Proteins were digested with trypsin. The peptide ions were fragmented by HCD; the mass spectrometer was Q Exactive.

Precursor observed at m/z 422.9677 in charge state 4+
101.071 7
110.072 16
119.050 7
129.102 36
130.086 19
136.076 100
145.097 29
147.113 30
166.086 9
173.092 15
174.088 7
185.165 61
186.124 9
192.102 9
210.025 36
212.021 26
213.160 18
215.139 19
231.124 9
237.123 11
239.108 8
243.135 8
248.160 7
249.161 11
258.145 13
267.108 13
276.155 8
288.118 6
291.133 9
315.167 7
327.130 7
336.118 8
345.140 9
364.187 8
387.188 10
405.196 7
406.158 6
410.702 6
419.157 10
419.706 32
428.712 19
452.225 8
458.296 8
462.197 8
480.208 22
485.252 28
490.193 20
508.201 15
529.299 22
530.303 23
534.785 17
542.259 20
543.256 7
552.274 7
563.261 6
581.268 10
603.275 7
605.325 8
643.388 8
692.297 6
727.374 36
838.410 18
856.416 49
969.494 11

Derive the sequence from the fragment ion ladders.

The precursor m/z of 422.9677 at charge 4+ translates to a neutral mass of 1687.842 Da.

y-ion series, C-terminus onward, starting at 19.018 (water plus a proton):
y1 147.113: +128.095 = K
y2 276.155: +129.042 = E
y3 405.196: +129.041 = E
y4 542.259: +137.063 = H
y6 727.374: +185.115 = a gap, perhaps G + K
y7 856.416: +129.042 = E
y8 969.494: +113.078 = L/I
What is left from the last y ion to MH+: 719.35 = a gap (residues unknown)

Reading from the N-terminal end, the b series starts at a proton (1.007):
b2 173.092: +172.085 = a gap, perhaps A + T
b3 288.118: +115.026 = D
b4 345.140: +57.022 = G
b5 508.201: +163.061 = Y

The complement of y 969.494 lies 212.16 from b 508.201: a gap, perhaps L/I + V

From these steps alone: <172.085>DGY<212.16>LE<185.115>HEEK. Read L as L or I.

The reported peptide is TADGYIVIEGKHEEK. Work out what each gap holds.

TA accounts for the 172.085 gap (calc. 172.085).
IV accounts for the 212.16 gap (calc. 212.152).
GK accounts for the 185.115 gap (calc. 185.116).
Whole peptide: calculated 1687.842 Da, measured 1687.842.

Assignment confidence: 0.98
Ion assignments: immonium H 110.072 | y1-H2O 129.102 | y1-NH3 130.086 | immonium Y 136.076 | a2 145.097 | y1 147.113 | b2 173.092 | IV-CO internal 185.165 | GK internal 186.124 | IV internal 213.160 | IE-CO internal 215.139 | IE internal 243.135 | y2-H2O 258.145 | HE internal 267.108 | y2 276.155 | b3 288.118 | EGK internal 315.167 | b4-H2O 327.130 | DGY internal 336.118 | b4 345.140 | y6^2 364.187 | y3-H2O 387.188 | y3 405.196 | y7-H2O^2 419.706 | y7^2 428.712 | EGKH internal 452.225 | a5 480.208 | y8^2 485.252 | b5-H2O 490.193 | b5 508.201 | y9^2 534.785 | y4 542.259 | b6-H2O 603.275 | y6 727.374 | y7-H2O 838.410 | y7 856.416 | y8 969.494